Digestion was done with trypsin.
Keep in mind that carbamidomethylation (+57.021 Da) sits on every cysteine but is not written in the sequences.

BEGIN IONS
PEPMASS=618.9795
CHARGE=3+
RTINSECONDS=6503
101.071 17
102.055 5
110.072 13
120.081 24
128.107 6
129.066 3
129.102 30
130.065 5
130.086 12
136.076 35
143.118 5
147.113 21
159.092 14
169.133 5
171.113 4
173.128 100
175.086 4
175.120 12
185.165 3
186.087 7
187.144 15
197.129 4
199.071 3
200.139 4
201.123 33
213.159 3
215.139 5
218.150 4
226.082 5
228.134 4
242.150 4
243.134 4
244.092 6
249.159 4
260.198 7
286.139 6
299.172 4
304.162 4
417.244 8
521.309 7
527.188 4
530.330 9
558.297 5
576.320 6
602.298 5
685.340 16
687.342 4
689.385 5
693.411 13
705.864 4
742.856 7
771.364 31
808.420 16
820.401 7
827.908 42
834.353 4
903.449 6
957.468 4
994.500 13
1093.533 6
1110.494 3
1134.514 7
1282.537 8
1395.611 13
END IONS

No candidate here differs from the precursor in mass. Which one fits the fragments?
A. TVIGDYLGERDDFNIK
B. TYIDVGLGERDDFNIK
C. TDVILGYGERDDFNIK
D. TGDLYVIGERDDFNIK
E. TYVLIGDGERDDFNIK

Option A. How many b and y ions does each candidate match? 9 for A, 4 for B, 4 for C, 4 for D and 4 for E.

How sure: almost certain
Marked peaks: 173.128 -> a2, 827.908 -> y14^2+, 136.076 -> imm. Y, 201.123 -> b2, 771.364 -> y13^2+, 129.102 -> y1-18, 120.081 -> imm. F, 147.113 -> y1, 685.340 -> y11^2+, 130.086 -> y1-17, 521.309 -> y4, 260.198 -> y2, 742.856 -> y12^2+, 286.139 -> int. IGD, 1093.533 -> y9, 143.118 -> int. IG-28, 102.055 -> imm. E, 171.113 -> int. IG, 228.134 -> int. NI, 200.139 -> int. NI-28, 213.159 -> int. VI, 185.165 -> int. VI-28